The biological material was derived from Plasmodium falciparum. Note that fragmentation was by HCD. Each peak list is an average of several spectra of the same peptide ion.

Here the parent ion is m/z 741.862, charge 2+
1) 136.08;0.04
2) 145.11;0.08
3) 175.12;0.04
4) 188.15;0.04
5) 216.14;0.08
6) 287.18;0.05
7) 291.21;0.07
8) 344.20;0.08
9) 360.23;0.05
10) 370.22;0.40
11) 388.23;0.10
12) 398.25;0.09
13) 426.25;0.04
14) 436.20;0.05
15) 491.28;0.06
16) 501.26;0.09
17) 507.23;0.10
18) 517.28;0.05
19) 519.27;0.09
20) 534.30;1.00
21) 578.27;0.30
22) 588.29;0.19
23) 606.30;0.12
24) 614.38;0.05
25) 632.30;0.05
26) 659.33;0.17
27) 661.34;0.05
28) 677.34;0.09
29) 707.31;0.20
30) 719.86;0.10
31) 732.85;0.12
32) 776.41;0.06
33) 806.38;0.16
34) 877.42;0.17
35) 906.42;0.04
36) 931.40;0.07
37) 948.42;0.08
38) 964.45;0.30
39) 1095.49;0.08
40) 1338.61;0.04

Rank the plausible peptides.
* [iTRAQ4plex]-AATMSAVEAATC[Carbamidomethyl]R (confidence 99%)

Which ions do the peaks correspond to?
[(370.22, "b3-H2O"), (578.27, "y5"), (964.45, "y9"), (707.31, "y6"), (588.29, "b5-H2O"), (659.33, "b6-H2O"), (877.42, "y8"), (806.38, "y7"), (732.85, "prec-H2O^2"), (606.30, "b5"), (507.23, "y4"), (388.23, "b3"), (519.27, "b4"), (677.34, "b6"), (501.26, "b4-H2O"), (216.14, "b1"), (1095.49, "y10"), (145.11, "tag ion"), (491.28, "a4"), (776.41, "b7"), (360.23, "a3"), (287.18, "b2"), (436.20, "y3"), (175.12, "y1")]

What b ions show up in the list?
b1, b2, b3, b4, b5, b6 and b7.